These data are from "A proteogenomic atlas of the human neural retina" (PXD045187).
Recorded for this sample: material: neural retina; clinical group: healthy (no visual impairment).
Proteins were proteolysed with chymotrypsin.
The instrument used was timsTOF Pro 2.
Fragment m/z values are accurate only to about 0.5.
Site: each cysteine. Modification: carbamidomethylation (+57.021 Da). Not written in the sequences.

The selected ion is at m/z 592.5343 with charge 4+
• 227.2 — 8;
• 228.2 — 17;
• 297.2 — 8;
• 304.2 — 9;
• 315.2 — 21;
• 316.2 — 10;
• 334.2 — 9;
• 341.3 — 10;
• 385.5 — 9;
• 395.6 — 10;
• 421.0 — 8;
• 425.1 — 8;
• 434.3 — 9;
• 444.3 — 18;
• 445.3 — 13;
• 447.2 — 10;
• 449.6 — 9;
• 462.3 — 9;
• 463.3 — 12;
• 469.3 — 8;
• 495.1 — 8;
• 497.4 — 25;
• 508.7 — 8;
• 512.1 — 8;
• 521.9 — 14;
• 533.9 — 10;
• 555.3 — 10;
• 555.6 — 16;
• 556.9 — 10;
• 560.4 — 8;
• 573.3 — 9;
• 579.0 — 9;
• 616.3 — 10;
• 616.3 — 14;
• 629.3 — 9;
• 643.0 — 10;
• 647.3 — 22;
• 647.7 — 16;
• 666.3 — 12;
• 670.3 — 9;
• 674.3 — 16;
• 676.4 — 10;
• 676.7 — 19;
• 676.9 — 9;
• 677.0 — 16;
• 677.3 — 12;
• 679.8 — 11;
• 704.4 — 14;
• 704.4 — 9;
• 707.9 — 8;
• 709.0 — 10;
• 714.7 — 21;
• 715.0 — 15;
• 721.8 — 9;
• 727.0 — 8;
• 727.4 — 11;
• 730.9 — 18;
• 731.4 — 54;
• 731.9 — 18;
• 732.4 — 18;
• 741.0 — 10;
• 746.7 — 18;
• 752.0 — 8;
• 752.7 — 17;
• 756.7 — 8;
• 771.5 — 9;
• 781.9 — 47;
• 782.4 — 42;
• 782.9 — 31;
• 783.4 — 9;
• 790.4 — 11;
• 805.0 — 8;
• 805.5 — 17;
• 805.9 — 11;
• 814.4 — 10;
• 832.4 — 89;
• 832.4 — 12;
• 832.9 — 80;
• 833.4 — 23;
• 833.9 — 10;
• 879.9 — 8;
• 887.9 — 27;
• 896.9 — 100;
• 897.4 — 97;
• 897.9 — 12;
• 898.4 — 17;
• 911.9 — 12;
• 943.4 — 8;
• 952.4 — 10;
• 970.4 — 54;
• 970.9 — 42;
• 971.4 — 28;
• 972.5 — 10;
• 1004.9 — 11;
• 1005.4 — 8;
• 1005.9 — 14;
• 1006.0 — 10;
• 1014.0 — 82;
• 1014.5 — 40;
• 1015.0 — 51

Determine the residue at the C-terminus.
Tryptophan, i.e. W.

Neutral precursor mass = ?
2366.108 Da, obtained as 4 × (m/z − 1.00728).

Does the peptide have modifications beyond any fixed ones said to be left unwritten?
Nope.

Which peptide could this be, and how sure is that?
IGGLSFETTDDSLREHFEKW - high

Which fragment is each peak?
y14(2+) at 896.9 | y13(2+) at 832.4 | y16(2+) at 1014.0 | y11(2+) at 731.4 | y15(2+) at 970.4 | y12(2+) at 781.9 | b3 at 228.2 | b8 at 805.5 | b7 at 704.4 | b4 at 341.3 | y3 at 462.3 | b16(2+) at 879.9

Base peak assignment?
Identity of m/z 896.9: y14(2+) - the last 14 residues (ETTDDSLREHFEKW), charge 2+.

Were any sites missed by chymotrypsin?
No cut occurred after L4, F6, L13 and F17, so the count is 4.

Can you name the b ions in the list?
b3, b4, b7, b8 and b16.